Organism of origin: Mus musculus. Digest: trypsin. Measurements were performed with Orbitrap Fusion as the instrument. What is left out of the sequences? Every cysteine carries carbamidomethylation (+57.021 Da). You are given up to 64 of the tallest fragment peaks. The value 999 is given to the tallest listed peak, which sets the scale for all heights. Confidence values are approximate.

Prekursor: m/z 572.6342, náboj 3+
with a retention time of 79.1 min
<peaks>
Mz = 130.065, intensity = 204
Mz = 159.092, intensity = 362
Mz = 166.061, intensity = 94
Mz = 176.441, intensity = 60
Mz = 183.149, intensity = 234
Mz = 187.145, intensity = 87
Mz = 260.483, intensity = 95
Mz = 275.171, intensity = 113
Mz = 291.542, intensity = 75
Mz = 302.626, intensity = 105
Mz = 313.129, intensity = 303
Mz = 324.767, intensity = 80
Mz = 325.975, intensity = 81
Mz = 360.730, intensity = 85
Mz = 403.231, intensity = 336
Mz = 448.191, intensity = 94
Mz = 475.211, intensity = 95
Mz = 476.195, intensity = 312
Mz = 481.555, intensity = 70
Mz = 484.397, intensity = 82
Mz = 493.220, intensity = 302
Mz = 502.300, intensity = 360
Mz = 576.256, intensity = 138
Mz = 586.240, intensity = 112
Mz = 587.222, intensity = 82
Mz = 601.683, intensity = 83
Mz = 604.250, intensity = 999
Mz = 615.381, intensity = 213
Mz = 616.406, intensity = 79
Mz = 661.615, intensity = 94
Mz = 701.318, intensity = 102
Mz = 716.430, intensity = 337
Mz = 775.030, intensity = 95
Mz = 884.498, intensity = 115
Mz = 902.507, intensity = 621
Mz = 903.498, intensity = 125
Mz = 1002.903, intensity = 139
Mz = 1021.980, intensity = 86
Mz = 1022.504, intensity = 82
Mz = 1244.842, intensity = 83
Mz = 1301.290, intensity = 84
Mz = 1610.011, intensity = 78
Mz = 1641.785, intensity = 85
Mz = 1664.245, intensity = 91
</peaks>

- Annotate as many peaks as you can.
  b_4 = 604.25, y_9 = 902.51, immonium W = 159.09, y_6 = 502.30, y_8 = 716.43, y_5 = 403.23, b_3 = 476.20, b_2 = 313.13, y_7 = 615.38, a_4 = 576.26, y_9-H2O = 884.50, y_3 = 275.17, b_4-H2O = 586.24, b_4++ = 302.63, b_1 = 166.06, b_4-NH3 = 587.22

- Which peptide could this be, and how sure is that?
  (+27.99)-HFYQPIWTLVGAGAK (confidence 85%)

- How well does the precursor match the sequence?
  Error -1.4 ppm vs. calculated m/z 572.6350.

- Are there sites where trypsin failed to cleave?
  No missed sites.